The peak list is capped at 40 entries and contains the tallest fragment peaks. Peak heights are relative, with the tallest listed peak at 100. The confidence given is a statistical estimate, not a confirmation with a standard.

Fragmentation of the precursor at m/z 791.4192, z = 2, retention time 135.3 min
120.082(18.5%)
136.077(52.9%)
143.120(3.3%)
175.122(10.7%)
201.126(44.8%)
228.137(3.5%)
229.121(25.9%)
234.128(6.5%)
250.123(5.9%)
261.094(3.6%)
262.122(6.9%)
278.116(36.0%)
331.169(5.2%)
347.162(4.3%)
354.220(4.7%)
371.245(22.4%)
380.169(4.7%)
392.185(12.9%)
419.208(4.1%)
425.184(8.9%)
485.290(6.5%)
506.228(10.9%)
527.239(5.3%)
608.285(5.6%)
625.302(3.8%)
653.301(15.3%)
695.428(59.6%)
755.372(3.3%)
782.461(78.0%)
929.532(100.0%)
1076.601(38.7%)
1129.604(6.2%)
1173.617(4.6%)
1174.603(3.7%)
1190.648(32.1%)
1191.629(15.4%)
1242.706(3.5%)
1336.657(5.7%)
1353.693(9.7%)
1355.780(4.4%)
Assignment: DIYNFFSPLNPVR - 0.99
Calculated monoisotopic mass: 1580.7987 Da; Matched intensity: 87%; Backbone bonds with an ion: 9 of 12; Order taken from the database: D1-I2, P8-L9, P11-V12
Annotated peaks: 120.082 -> F immonium, 136.077 -> Y immonium, 175.122 -> y1, 201.126 -> a2, 228.137 -> internal LN, 229.121 -> b2, 234.128 -> internal NF-CO, 250.123 -> internal YN-CO, 262.122 -> internal NF, 278.116 -> internal YN, 354.220 -> y3-NH3, 371.245 -> y3, 392.185 -> b3, 425.184 -> internal YNF, 485.290 -> y4, 506.228 -> b4, 625.302 -> a5, 653.301 -> b5, 695.428 -> y6, 782.461 -> y7, 929.532 -> y8, 1076.601 -> y9, 1173.617 -> y10-NH3, 1190.648 -> y10

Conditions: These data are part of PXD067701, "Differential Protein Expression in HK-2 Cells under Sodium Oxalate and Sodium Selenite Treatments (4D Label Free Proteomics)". The sample derives from Homo sapiens. Sample details: strain: HK-2; material: cells; treatment: sodium oxalate. enzyme=trypsin. Acquisition details: instrument Q Exactive, fragmentation HCD.